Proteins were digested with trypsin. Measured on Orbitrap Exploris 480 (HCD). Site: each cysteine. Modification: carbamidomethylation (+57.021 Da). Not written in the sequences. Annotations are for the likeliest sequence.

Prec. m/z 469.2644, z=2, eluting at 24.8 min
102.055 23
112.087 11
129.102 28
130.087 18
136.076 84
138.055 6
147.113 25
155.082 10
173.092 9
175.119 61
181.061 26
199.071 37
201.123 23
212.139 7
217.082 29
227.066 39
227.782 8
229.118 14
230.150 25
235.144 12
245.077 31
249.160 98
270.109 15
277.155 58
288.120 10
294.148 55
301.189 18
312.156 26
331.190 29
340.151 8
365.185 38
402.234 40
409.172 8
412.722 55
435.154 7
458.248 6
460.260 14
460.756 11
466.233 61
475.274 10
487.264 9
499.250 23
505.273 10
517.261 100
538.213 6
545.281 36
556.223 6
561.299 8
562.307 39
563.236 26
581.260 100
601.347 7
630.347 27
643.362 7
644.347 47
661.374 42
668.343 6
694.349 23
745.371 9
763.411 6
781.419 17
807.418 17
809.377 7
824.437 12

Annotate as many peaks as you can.
y1 +R 175.12
y4 +SGR 475.27
y5 +S 562.31
y6 +V 661.37
y6++ 331.19
y7 +Y 824.44
y7++ 412.72
b2 +LY 277.16
b7 763.41
y4-NH3 458.25
y5-NH3 545.28
y6-H2O 643.36
y6-NH3 644.35
y7-NH3 807.42
a2 249.16
parent-H2O++ 460.26
parent-NH3++ 460.76
R-NH3 immonium 112.09
Y immonium 136.08

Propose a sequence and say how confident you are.
LYVSSGRR (99%)
Looks chimeric with: EDIDTAM[Oxidation]K/2 at m/z 469.71, with y1 147.11, b2 245.08, y2 294.15, y3 365.19, y4 466.23, y5 581.26, y6 694.35